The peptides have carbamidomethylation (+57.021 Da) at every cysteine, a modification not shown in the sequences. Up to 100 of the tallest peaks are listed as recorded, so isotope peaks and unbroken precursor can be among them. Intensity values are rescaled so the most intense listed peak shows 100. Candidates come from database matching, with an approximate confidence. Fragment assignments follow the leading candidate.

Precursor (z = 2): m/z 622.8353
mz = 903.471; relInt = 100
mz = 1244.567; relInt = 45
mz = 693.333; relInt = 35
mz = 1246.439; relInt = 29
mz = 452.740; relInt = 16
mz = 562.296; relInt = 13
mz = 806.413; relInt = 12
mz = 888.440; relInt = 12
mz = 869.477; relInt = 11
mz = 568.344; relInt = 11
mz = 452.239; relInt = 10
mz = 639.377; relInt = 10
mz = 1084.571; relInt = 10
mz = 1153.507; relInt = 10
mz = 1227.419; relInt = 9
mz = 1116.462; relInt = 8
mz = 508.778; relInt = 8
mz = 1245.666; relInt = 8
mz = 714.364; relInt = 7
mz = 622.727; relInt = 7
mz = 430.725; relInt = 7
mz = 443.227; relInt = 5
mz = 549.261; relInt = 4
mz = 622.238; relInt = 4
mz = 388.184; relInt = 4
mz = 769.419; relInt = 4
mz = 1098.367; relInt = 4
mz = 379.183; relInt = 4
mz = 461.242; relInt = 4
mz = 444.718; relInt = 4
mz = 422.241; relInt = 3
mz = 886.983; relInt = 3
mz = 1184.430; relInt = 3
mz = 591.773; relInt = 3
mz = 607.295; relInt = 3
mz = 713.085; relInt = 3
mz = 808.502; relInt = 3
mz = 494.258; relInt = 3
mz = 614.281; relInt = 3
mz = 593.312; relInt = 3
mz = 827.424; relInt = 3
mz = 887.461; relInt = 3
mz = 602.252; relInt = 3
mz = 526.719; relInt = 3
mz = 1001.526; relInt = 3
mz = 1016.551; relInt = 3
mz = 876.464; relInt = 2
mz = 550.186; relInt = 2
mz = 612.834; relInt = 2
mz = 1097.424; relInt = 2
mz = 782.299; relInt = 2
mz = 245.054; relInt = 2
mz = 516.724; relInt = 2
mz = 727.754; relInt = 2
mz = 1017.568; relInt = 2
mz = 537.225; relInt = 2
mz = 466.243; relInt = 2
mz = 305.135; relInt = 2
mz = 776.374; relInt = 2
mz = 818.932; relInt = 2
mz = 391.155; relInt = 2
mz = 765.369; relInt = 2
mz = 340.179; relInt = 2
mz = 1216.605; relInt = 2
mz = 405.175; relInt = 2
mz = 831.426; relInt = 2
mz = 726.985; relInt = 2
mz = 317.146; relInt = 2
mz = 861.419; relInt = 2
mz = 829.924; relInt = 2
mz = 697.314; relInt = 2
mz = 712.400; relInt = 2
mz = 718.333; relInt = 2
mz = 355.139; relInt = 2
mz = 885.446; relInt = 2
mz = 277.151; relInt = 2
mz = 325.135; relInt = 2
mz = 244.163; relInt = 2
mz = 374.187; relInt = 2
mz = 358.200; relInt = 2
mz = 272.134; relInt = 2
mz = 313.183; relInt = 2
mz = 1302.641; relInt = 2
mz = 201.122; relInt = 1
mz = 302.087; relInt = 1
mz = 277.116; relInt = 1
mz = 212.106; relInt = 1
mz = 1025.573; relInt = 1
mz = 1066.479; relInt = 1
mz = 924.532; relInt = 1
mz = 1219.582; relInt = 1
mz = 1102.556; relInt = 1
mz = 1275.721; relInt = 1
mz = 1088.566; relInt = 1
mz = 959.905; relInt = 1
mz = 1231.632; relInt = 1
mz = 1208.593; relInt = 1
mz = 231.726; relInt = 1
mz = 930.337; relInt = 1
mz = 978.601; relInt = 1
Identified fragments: 461.242: y5 | 562.296: y6 +T | 693.333: y7 +M | 806.413: y8 +L | 903.471: y9 +P | 452.239: y9²⁺ | 1016.551: y10 +L | 508.778: y10²⁺ | 443.227: y5-H2O | 885.446: y9-H2O | 201.122: a2
Candidate peptides: {"EVLPLMTAAGSR": 0.99}
Modified residues: none
Monoisotopic mass: 1243.6595 Da
Precursor mass error: -2.7 ppm
Bond coverage: 6 of 11
Taxon: Mus musculus
Precursor neutral mass: 1243.656 Da
Order not fixed by the main ion series: E1-V2, A8-R12

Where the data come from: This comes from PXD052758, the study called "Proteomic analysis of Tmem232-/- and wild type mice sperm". Derived from Mus musculus. The sample: material: sperm from caudal epididymis; time: 8 weeks old; multiplexed genotypes: Tmem232 knockout and wild type. Protease: trypsin. The data come from timsTOF Pro. The peak lists were processed by MaxQuant, which moves fragments of known charge to their 1+ m/z.